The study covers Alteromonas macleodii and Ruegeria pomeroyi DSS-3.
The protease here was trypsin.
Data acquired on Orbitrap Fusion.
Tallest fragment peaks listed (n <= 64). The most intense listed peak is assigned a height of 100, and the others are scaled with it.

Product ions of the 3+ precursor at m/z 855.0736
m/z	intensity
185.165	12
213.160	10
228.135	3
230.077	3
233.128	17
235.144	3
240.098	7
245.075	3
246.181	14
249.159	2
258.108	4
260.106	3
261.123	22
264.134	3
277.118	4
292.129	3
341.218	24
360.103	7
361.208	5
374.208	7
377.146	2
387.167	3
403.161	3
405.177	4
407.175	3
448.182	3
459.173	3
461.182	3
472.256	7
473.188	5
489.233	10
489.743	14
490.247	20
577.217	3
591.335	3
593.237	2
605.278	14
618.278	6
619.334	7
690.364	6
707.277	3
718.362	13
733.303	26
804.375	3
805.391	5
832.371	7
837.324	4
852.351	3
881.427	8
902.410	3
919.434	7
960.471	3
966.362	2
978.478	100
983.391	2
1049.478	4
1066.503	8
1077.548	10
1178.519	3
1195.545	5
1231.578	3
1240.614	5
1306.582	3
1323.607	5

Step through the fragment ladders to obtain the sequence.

The neutral mass of the precursor (m/z 855.0736, 3+) is 2562.199 Da.

With water plus a proton (19.018) as the starting point, the y ladder from the C-terminus reads:
y2 246.181: +227.163 = a gap consistent with K + V
y3 361.208: +115.027 = D
y4 490.247: +129.039 = E
y5 605.278: +115.031 = D
y6 718.362: +113.084 = L/I
y7 881.427: +163.065 = Y
y8 978.478: +97.051 = P
y9 1077.548: +99.070 = V
y10 1240.614: +163.066 = Y
Last y -> MH+ (whole peptide): 1322.59 = an unassigned stretch

b series from the N-terminal end, starting value H+ (1.007):
b2 213.160: +212.153 = a gap consistent with L/I + V
b3 341.218: +128.058 = Q
b4 472.256: +131.038 = M
b6 690.364: +218.108 = a gap consistent with A + F
b7 805.391: +115.027 = D
b8 919.434: +114.043 = N
b9 1066.503: +147.069 = F
b10 1195.545: +129.042 = E
b11 1323.607: +128.062 = Q

Partial sequence: [212.153 Da]QM[218.108 Da]DNFEQYVPYLDED[227.163 Da]. L stands for leucine or isoleucine, which have the same mass.

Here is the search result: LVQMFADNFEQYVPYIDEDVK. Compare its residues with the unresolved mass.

212.153: LV, 212.152 by calculation
218.108: FA, 218.106 by calculation
227.163: VK, 227.163 by calculation
Calculated mass 2562.199 Da; observed 2562.199 Da.

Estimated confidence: 0.99
Peaks accounted for:
185.165,a(2)
213.160,b(2)
228.135,internal VQ
230.077,internal DN
233.128,internal PY-CO
240.098,internal EQ-H2O
245.075,internal DE
246.181,y(2)
258.108,internal EQ
260.106,internal QM
261.123,internal PY
264.134,internal QY-CO
277.118,internal FE
292.129,internal QY
341.218,b(3)
360.103,internal DED
361.208,y(3)
374.208,internal PYI
377.146,internal DNF
387.167,internal FEQ-H2O
405.177,internal FEQ
407.175,internal QMF
448.182,internal FADN
459.173,internal DEDV
472.256,b(4)
473.188,internal IDED
489.233,internal PYID
489.743,y(8)++
490.247,y(4)
605.278,y(5)
618.278,internal PYIDE
690.364,b(6)
718.362,y(6)
733.303,internal PYIDED
805.391,b(7)
881.427,y(7)
902.410,b(8)-NH3
919.434,b(8)
960.471,y(8)-H2O
978.478,y(8)
1049.478,b(9)-NH3
1066.503,b(9)
1077.548,y(9)
1178.519,b(10)-NH3
1195.545,b(10)
1240.614,y(10)
1306.582,b(11)-NH3
1323.607,b(11)